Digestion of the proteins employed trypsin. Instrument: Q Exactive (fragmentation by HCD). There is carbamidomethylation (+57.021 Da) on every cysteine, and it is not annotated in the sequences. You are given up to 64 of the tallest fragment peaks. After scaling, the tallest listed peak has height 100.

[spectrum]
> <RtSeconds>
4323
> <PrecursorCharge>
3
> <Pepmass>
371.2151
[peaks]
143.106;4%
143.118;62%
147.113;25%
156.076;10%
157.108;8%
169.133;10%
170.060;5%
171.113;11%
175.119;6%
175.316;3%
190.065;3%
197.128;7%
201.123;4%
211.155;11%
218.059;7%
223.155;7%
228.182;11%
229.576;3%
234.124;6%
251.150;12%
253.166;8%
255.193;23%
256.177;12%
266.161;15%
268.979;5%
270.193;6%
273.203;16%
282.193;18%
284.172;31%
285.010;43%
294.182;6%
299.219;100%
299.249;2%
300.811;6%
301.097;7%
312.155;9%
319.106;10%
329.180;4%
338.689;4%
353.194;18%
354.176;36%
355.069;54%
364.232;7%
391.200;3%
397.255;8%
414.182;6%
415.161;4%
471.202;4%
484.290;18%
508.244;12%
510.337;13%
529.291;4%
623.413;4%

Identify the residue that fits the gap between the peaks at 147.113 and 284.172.
For a gap of 137.059, the match is histidine (H), with residue mass 137.059.

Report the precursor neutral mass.
Multiplying (m/z − 1.00728) by 3 gives a neutral mass of 1110.623 Da.

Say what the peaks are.
y1+ +K 147.11; y2+ +H 284.17; y3+ +I 397.26; y4+ +L 510.34; y5+ +I 623.41; b2+ +GL 171.11; y2-H2O+ 266.16; b5-H2O+ 471.20; a2+ 143.12; internal CGT-H2O 301.10; internal CGT 319.11; internal LIH 364.23

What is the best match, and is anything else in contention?
* GLCGTILIHK, 0.99